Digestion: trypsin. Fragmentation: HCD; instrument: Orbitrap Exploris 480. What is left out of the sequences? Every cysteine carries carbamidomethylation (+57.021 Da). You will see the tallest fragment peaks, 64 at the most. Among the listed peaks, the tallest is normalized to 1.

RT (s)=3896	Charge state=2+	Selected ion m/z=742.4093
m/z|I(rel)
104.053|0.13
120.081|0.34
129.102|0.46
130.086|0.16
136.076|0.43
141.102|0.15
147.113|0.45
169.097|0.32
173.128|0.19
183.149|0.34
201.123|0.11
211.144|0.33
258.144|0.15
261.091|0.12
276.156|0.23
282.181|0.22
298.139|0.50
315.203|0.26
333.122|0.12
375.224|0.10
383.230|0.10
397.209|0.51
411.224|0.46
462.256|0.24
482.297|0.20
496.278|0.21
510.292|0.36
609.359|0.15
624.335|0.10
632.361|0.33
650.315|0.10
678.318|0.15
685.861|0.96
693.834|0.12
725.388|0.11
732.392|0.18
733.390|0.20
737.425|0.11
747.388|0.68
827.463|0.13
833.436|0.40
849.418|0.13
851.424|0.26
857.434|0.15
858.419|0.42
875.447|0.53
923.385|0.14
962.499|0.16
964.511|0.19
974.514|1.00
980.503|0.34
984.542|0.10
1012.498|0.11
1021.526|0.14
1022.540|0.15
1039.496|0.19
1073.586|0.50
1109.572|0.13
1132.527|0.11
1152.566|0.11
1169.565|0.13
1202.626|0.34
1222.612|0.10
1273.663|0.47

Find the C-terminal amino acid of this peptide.
Lysine (K)

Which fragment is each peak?
129.102 → y1-18
130.086 → y1-17
141.102 → internal-PA-28
147.113 → y1
169.097 → internal-PA
173.128 → internal-IS-28
183.149 → a2
201.123 → internal-IS
211.144 → b2
258.144 → y2-18
276.156 → y2
282.181 → b3
298.139 → internal-PAE
375.224 → y3
383.230 → a4
397.209 → internal-PAEV
411.224 → b4
462.256 → y4
482.297 → a5
496.278 → internal-PAEVV
510.292 → b5
609.359 → b6
624.335 → internal-PAEVVQ
632.361 → y6
685.861 → y13^2+
737.425 → b7
747.388 → y7
857.434 → y8-18
858.419 → y8-17
875.447 → y8
974.514 → y9
1073.586 → y10
1202.626 → y11
1273.663 → y12

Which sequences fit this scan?
LPAEVVQN[Deamidated]GISVEK - 0.90